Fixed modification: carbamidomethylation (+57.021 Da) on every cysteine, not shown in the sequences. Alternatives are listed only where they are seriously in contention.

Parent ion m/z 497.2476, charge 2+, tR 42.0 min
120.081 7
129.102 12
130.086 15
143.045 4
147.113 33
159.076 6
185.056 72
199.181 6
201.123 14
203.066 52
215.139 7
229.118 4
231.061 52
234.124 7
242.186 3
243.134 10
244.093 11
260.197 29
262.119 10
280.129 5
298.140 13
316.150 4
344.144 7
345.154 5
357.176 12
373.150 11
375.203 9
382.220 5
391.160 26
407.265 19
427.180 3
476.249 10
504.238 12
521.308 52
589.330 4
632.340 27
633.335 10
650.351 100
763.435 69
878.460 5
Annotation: 147.113 [y1 +K], 260.197 [y2 +L], 407.265 [y3 +F], 521.308 [y4 +N], 650.351 [y5 +E], 763.435 [y6 +L], 382.220 [y6 2+], 878.460 [y7 +D], 231.061 [b2 +DD], 344.144 [b3 +L], 129.102 [y1-H2O], 130.086 [y1-NH3], 242.186 [y2-H2O], 632.340 [y5-H2O], 203.066 [a2], 316.150 [a3], 201.123 [int(DL-CO)], 215.139 [int(LE-CO)], 229.118 [int(DL)], 234.124 [int(NF-CO)], 243.134 [int(LE)], 244.093 [int(EN)], 262.119 [int(NF)], 357.176 [int(LEN)], 373.150 [int(ENF-H2O)], 375.203 [int(NFL)], 391.160 [int(ENF)], 120.081 [F immonium]
Best candidate: DDLENFLK (secure)
Mods: none
Calculated monoisotopic mass: 992.4815 Da
Precursor mass error: -0.8 ppm
Share of listed intensity explained: 80%
Cleavages seen: 7 of 7
Measured neutral mass: 992.481 Da
Residues the ladder does not order: none

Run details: Fragmentation method: HCD. Material: synthetic peptides.